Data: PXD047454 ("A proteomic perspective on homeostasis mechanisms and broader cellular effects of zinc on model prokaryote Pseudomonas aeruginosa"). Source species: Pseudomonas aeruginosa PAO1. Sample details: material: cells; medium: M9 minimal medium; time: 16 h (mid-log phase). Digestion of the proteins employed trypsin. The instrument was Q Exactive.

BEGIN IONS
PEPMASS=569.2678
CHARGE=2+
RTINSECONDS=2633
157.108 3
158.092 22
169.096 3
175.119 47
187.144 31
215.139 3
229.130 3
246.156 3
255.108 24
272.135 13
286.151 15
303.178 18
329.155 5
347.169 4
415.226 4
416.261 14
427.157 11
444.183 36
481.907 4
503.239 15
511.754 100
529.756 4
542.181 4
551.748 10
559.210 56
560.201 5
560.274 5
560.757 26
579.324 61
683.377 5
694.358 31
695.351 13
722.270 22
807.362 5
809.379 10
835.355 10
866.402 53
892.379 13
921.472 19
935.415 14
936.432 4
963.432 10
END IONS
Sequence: DRGDDYLGAR [very high]
Mods: none | Formula: C46H72N16O18 | Calculated monoisotopic mass: 1136.5210 Da | Precursor error: -0.0 ppm | Explained intensity: 82% | Cleavages seen: 9 of 9 | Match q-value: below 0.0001 | Organism: Pseudomonas aeruginosa | Neutral mass: 1136.521 Da | Residues whose order the peaks leave open: none
Ions assigned: y1-H2O (157.108); y1-NH3 (158.092); y1 (175.119); y2-NH3 (229.130); y2 (246.156); b2-NH3 (255.108); b2 (272.135); y3-NH3 (286.151); y3 (303.178); b3 (329.155); y4 (416.261); b4-NH3 (427.157); b4 (444.183); y9-NH3++ (503.239); y9++ (511.754); b5-NH3 (542.181); b5 (559.210); prec-NH3++ (560.757); y5 (579.324); y6 (694.358); b6 (722.270); a7 (807.362); y7 (809.379); b7 (835.355); y8 (866.402); b8 (892.379)